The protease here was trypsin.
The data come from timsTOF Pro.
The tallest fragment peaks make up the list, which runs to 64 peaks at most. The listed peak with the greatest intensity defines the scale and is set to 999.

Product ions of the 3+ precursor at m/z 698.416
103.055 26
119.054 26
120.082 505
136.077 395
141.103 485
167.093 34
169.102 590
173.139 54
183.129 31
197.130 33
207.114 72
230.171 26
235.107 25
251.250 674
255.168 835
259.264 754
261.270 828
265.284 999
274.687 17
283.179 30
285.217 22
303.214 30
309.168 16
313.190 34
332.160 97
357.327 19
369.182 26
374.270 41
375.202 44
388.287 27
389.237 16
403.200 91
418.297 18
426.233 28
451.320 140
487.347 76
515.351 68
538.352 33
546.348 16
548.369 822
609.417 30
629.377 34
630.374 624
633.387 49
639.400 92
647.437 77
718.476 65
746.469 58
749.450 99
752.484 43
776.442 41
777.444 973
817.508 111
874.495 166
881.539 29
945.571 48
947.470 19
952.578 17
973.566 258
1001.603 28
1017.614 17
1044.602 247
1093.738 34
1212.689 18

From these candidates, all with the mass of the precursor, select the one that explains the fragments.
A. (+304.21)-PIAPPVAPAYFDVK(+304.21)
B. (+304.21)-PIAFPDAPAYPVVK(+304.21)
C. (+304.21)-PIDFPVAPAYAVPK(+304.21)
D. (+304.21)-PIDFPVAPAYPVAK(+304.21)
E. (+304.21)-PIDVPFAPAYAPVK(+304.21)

Candidate C: (+304.21)-PIDFPVAPAYAVPK(+304.21). Matched fragment ions of the b and y series: 2 for A, 2 for B, 14 for C, 11 for D and 10 for E.

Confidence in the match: 99%
Ion assignments: 451.320 y(1), 548.369 y(2), 274.687 y(2)²⁺, 647.437 y(3), 718.476 y(4), 881.539 y(5), 952.578 y(6), 515.351 b(2), 630.374 b(3), 777.444 b(4), 874.495 b(5), 973.566 b(6), 1044.602 b(7), 1212.689 b(9), 374.270 a(1), 487.347 a(2), 749.450 a(4), 945.571 a(6), 207.114 internal AY-CO, 235.107 internal AY, 332.160 internal PAY, 120.082 imm F, 136.077 imm Y